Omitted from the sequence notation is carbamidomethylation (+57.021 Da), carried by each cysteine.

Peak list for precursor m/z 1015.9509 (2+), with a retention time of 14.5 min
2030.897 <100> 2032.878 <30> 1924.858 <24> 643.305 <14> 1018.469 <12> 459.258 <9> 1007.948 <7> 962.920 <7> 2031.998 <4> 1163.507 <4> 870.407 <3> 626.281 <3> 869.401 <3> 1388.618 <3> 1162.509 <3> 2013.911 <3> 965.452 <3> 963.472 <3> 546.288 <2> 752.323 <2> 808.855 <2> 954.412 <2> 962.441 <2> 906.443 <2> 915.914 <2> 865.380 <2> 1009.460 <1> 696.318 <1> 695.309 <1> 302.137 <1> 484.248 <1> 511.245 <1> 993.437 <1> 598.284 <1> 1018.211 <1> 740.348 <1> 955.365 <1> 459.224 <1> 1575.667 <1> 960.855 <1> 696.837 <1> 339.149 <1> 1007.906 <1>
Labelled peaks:
459.26: y4
1162.51: y10
1388.62: y12
808.86: y15(2+)
865.38: y16(2+)
915.91: y17(2+)
302.14: b3
643.31: b7
740.35: b8
869.40: b9
511.25: b6-H2O
626.28: b7-NH3
2030.90: parent
870.41: b9 M+1
1163.51: y10 M+1
Interpretation: AETLGGNPEPCSETEPSQK, 90%
Modifications: only the fixed ones
Chemical formula: C82H131N23O35S
Monoisotopic mass: 2029.8899 Da
Share of listed intensity explained: 56%
Backbone bonds with an ion: 7 of 18
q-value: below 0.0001
Protein match: Inactive tyrosine-protein kinase PEAK1 (Peak1, Q69Z38)
Taxon: Mus musculus

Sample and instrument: Taxonomy: Mus musculus. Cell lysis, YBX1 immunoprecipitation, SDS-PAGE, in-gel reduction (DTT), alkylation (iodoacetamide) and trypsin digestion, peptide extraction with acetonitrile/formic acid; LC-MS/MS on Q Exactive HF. Sample conditions: material: bone marrow myeloma cells; treatment: immunoprecipitation with anti-YBX1 antibody; extract: YBX1 immunoprecipitate, in-gel trypsin digest. The proteins underwent trypsin digestion. Mass spectrometer Q Exactive HF, fragmentation CID.